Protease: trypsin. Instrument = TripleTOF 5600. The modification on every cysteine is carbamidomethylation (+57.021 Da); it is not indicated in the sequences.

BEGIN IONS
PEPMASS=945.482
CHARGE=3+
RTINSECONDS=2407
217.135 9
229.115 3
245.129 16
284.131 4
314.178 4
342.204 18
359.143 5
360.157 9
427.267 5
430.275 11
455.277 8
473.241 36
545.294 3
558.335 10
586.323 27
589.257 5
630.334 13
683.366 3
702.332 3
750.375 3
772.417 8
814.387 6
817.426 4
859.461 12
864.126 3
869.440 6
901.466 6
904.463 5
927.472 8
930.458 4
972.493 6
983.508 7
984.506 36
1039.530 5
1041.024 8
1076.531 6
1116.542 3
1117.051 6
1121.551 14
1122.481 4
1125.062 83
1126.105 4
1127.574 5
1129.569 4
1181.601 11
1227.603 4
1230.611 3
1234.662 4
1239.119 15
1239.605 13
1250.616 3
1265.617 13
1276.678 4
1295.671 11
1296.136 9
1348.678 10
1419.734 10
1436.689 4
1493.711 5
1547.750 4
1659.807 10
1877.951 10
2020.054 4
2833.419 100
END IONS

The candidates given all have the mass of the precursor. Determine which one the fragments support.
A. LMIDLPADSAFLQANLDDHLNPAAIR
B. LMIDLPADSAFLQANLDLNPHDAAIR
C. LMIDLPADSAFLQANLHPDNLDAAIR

Best fit: C
b and y ions matched to peaks: 19 for A, 20 for B and 22 for C.

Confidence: secure, 99%
Fragment assignments: a2 = 217.14, internal-ID = 229.12, b2 = 245.13, y3-NH3 = 342.20, internal-MID = 360.16, y4 = 430.28, b4 = 473.24, y5 = 545.29, a5 = 558.34, b5 = 586.32, internal-PADSAF = 589.26, b6 = 683.37, y7 = 772.42, b8 = 869.44, y16²⁺ = 904.46, y18²⁺ = 983.51, y9 = 984.51, y19²⁺ = 1041.02, y20²⁺ = 1076.53, y21-NH3²⁺ = 1116.54, y21-NH3²⁺ 13C = 1117.05, y10 = 1121.55, y21²⁺ = 1125.06, y22²⁺ = 1181.60, y23-NH3²⁺ = 1230.61, y11 = 1234.66, y23²⁺ = 1239.12, y23²⁺ 13C = 1239.61, b24-NH3²⁺ = 1265.62, y24²⁺ = 1295.67, y12 = 1348.68, y13 = 1419.73, y14 = 1547.75
Likely interfering peptide: DNEVDKILGLEIGADDYITKPFNPR, charge 3, m/z 944.81; its peaks: y5 = 630.33, b7 = 814.39, b8 = 927.47, y12 = 1436.69, y13 = 1493.71